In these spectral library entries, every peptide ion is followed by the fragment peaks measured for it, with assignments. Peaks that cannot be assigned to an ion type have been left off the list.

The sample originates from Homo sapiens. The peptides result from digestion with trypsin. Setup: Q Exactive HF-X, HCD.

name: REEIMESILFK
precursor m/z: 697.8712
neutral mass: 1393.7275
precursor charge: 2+
  Product m/z intensity (%)         label
      102.055             8        imm(E)
      104.053             3        imm(M)
      120.081           100        imm(F)
      129.102            25         y1-18
      130.086             9         y1-17
      147.113            19            y1
      173.128             3    int. SI-28
      201.123             5       int. SI
      233.165            31    int. LF-28
      261.159            11       int. LF
      276.170             3         y2-18
      294.181            20            y2
      407.265             5            y3
      429.196             3       b7-18^2
      438.204             5          b7^2
      689.366             7 precursor-17^2
      788.359             5            b6
      857.379             4         b7-18
      875.391             7            b7
      988.478            14            b8
     1073.565             6            a9
     1101.561            15            b9
     1220.619             2        y10-18
     1221.618             3        y10-17
     1248.623             5           b10
//
Reliability: 99%

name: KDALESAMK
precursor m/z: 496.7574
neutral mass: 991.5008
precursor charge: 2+
  Product m/z intensity (%)         label
       84.045             6     imm(E-18)
       84.081            70     imm(K-17)
       86.097            26      imm(L/I)
      101.108             8            a1
      102.055             3        imm(E)
      104.053            10        imm(M)
      129.102           100         y1-18
      130.087            13         y1-17
      147.113            24            y1
      226.119             4         b2-18
      244.129             3            b2
      278.153             5            y2
      287.175             4            a3
      436.221             4            y4
      488.243             5 precursor-17^2
      565.263             2            y5
      678.345             3            y6
      715.357             3            b7
      749.389             6            y7
      864.412            12            y8
//
Reliability: 99%

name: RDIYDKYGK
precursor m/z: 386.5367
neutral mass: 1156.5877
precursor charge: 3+
  Product m/z intensity (%)         label
       84.081            55     imm(K-17)
       86.097            71      imm(L/I)
       88.040             7        imm(D)
      112.087             6     imm(R-17)
      129.102           100         y1-18
      130.087            19         y1-17
      136.075            60        imm(Y)
      147.113            33            y1
      204.133            11            y2
      239.636             5       y4-17^2
      272.134            14            b2
      357.222             5            a3
      367.195             9            y3
      396.205             4          b6^2
      663.304             8            b5
//
Reliability: 99%